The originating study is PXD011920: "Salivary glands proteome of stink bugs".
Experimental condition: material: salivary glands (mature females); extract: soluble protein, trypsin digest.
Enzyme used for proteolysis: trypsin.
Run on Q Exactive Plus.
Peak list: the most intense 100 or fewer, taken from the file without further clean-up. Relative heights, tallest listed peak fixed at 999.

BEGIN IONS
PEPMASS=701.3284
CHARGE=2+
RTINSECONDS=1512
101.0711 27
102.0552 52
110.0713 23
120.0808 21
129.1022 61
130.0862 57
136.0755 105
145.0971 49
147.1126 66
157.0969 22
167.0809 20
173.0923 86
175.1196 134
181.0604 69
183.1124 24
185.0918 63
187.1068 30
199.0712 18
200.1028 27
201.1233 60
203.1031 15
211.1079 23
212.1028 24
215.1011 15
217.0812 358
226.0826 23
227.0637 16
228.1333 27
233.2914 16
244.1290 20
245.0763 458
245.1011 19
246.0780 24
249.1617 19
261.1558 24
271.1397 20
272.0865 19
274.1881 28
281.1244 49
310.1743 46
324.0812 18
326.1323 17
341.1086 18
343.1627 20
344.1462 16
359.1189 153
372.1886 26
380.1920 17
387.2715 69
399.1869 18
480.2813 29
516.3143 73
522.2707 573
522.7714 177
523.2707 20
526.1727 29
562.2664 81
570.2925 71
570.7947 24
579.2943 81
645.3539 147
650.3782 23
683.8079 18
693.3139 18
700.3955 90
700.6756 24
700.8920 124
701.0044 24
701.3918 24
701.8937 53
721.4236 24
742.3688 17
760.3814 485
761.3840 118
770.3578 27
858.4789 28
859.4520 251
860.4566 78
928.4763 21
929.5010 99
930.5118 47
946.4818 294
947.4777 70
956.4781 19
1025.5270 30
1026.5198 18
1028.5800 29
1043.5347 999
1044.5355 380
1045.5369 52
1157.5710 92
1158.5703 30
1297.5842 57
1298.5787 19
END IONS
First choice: DENPSVDEELVR (prob. 99%)
Chemical formula: C57H92N16O25; Precursor error: +0.2 ppm; Share of listed intensity explained: 74%; Bonds covered: 10 of 11; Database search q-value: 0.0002; Precursor neutral mass: 1400.642 Da; Order not fixed by the main ion series: D1-E2
Assigned peaks: immonium E = 102.0552; int(PS-CO) = 157.0969; int(PS-H2O) = 167.0809; y(1) = 175.1196; int(PS) = 185.0918; int(SV) = 187.1068; int(NP) = 212.1028; int(VD) = 215.1011; a(2) = 217.0812; b(2)-H2O = 227.0637; b(2) = 245.0763; b(2) isotope = 246.0780; y(2) = 274.1881; int(VDE-H2O) = 326.1323; b(3)-H2O = 341.1086; int(VDE) = 344.1462; b(3) = 359.1189; y(3) = 387.2715; int(PSVD) = 399.1869; y(4) = 516.3143; y(9)^2 = 522.2707; y(9)^2 isotope = 522.7714; y(9)^2 2nd isotope = 523.2707; b(5)-NH3 = 526.1727; y(10)-H2O^2 = 570.2925; y(10)-H2O^2 isotope = 570.7947; y(10)^2 = 579.2943; y(5) = 645.3539; y(6)-H2O = 742.3688; y(6) = 760.3814; y(6) isotope = 761.3840; y(7) = 859.4520; y(7) isotope = 860.4566; y(8)-H2O = 928.4763; y(8) = 946.4818; y(8) isotope = 947.4777; y(9)-H2O = 1025.5270; y(9) = 1043.5347; y(9) isotope = 1044.5355; y(9) 2nd isotope = 1045.5369; y(10) = 1157.5710; y(10) isotope = 1158.5703